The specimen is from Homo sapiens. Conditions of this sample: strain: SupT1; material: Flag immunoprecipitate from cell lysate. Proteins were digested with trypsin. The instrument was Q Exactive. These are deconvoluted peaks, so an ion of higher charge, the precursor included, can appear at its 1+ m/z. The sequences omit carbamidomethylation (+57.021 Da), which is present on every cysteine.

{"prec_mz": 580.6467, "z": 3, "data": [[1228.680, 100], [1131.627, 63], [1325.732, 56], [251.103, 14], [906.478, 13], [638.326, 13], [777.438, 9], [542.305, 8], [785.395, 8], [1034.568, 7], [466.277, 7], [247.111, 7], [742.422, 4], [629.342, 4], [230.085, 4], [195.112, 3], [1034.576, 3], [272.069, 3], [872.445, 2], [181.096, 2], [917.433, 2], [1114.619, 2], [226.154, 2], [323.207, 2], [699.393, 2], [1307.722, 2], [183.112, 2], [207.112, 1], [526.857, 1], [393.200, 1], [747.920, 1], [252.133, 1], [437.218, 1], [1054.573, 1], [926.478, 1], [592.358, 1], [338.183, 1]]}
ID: VM(ox)PAPPPKENAW(kyn)VKR (high)
Modified residues: oxidation on M2 and oxidation to kynurenine on W12; Calculated monoisotopic mass: 1738.9189 Da; Precursor mass error: -0.3 ppm; Share of listed intensity explained: 74%; Backbone bonds with an ion: 8 of 14; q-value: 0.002; Protein's organism: Homo sapiens; Measured neutral mass: 1738.918 Da
Peak assignments: 183.112 b2-CH4SO | 195.112 internal-PP | 226.154 internal-PK | 247.111 b2 | 323.207 internal-PPK | 592.358 y4 | 777.438 y6 | 906.478 y7 | 1034.576 y8 | 1131.627 y9 | 1228.680 y10 | 1307.722 y11-H2O | 1325.732 y11